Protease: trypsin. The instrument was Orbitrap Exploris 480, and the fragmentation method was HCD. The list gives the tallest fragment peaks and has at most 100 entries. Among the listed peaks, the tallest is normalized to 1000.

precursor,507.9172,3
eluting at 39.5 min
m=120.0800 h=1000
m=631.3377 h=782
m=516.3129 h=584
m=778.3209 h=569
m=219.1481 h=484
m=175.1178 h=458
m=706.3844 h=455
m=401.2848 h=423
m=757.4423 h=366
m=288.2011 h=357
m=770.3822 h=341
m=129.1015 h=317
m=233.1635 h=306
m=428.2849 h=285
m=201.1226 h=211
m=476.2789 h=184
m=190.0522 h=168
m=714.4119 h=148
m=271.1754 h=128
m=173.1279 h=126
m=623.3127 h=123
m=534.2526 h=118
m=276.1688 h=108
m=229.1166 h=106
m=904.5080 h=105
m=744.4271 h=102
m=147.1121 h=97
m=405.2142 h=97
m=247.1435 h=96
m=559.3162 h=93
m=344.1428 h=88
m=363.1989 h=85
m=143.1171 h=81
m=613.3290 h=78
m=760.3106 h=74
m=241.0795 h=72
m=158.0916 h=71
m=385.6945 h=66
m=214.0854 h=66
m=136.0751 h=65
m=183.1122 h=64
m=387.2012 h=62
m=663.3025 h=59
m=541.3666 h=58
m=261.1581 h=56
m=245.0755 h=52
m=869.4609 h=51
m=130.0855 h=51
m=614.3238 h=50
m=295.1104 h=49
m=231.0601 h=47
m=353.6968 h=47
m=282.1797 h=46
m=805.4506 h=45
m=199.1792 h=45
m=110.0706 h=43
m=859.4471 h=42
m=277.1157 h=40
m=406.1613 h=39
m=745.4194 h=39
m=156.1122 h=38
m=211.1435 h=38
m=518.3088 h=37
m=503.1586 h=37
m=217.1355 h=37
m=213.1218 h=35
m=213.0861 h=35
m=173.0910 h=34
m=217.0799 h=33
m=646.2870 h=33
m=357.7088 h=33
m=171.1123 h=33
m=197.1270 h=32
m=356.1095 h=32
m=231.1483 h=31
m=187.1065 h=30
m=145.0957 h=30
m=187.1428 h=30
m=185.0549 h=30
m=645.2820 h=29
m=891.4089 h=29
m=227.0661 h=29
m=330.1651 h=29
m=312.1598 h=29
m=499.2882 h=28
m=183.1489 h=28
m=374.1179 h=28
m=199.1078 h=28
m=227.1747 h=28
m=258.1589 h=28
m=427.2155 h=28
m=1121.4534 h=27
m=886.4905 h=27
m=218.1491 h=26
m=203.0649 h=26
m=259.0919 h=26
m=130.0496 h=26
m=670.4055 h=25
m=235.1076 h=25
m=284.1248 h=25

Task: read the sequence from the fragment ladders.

With m/z 507.9172 and charge 3+, the precursor has a neutral mass of 1520.730 Da.

For the y series, read from the C-terminus and start from water plus a proton (19.018):
y1 175.1178: +156.1000 = R
y2 288.2011: +113.0833 = L/I
y3 401.2848: +113.0837 = L/I
y4 516.3129: +115.0281 = D
y5 631.3377: +115.0248 = D
y6 744.4271: +113.0894 = L/I
y7 859.4471: +115.0200 = D
Subtracting the last y ion from MH+: 662.29 = residues left unassigned

b series from the N-terminal end, starting value H+ (1.007):
b2 276.1688: +275.1615 = possibly F + K
b3 405.2142: +129.0454 = E
b4 534.2526: +129.0384 = E
b6 778.3209: +244.0683 = possibly D + E, or M(+15.99) + P
b7 891.4089: +113.0880 = L/I
b9 1121.4534: +230.0445 = perhaps D + D
From the last b ion to the whole peptide (MH+ - H2O): 382.27 = residues left unassigned

From b 534.2526, y 859.4471 and the neutral mass: 129.04 = E

Partial sequence: [275.1615]EEEDLDDLLR. Read L as L or I.

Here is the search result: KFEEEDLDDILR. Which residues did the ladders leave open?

KF accounts for the 275.1615 gap (calc. 275.163).
Peptide mass: 1520.736 Da (calculated).

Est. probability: 99%
Fragment ions: 120.0800 immonium F, 158.0916 y1-NH3, 175.1178 y1, 199.1792 internal-IL-CO, 201.1226 internal-DL-CO, 203.0649 internal-DD-CO, 217.0799 internal-ED-CO, 227.0661 internal-ED-H2O, 227.1747 internal-IL, 229.1166 internal-DL, 231.0601 internal-DD, 241.0795 internal-EE-H2O, 245.0755 internal-ED, 258.1589 b2-H2O, 259.0919 internal-EE, 271.1754 y2-NH3, 276.1688 b2, 277.1157 internal-FE, 288.2011 y2, 344.1428 internal-DLD, 356.1095 internal-EED-H2O, 374.1179 internal-EED, 387.2012 b3-H2O, 401.2848 y3, 405.2142 b3, 406.1613 internal-FEE, 499.2882 y4-NH3, 503.1586 internal-EEED, 516.3129 y4, 534.2526 b4, 613.3290 y5-H2O, 631.3377 y5, 645.2820 b5-H2O, 744.4271 y6, 760.3106 b6-H2O, 778.3209 b6, 859.4471 y7, 891.4089 b7, 1121.4534 b9